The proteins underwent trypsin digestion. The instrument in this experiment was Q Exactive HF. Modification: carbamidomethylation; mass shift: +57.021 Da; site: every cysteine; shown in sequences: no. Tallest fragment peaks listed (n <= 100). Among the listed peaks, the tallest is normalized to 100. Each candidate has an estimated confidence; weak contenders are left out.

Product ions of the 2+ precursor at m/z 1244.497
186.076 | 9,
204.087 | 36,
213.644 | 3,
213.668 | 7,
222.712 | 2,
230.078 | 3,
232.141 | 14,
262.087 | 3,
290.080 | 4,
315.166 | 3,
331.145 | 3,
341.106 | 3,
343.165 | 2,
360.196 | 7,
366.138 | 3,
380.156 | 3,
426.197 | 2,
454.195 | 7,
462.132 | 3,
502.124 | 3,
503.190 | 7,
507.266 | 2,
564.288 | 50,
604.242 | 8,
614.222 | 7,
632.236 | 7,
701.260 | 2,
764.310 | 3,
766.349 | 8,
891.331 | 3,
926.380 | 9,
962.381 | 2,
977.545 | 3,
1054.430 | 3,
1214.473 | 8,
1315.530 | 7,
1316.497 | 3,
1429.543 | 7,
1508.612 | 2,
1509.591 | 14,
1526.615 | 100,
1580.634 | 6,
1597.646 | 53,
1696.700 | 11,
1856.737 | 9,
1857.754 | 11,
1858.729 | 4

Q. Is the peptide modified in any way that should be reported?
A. Yes, it carries deamidation on N3.

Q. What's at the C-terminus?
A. Arginine (R)

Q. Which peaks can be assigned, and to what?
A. 1526.62 y13 | 1597.65 y14 | 564.29 y5 | 232.14 y2 | 1509.59 y13-17 | 1696.70 y15 | 1857.75 y16 isotope | 926.38 y8 | 1856.74 y16 | 766.35 y7 | 604.24 a6 | 1214.47 y10 | 360.20 y3 | 1429.54 y12 | 632.24 b6 | 614.22 b6-18 | 1315.53 y11 | 1580.63 y14-17 | 290.08 b2 | 1054.43 y9 | 891.33 b8 | 462.13 b4 | 262.09 a2 | 331.15 internal GLC | 230.08 internal N(+0.98)GG | 502.12 b5-17 | 962.38 b9 | 1508.61 y13-18 | 507.27 y4

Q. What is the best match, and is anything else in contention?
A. CEN(+0.98)GGLCVAPNTCQCSDGFQGR
Match probability: 0.95

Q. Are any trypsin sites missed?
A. No missed sites.

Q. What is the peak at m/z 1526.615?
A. The m/z 1526.615 peak is y13, meaning the last 13 residues (PNTCQCSDGFQGR), charge 1+.

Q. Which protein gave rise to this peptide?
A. Uncharacterized protein (DPMN_152533, A0A9D4FJQ2), residues 388 to 409 (other genes whose proteins hold it: 1).

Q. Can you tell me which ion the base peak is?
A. The ion observed at m/z 1526.615 is y13. It represents the last 13 residues (PNTCQCSDGFQGR), charge 1+.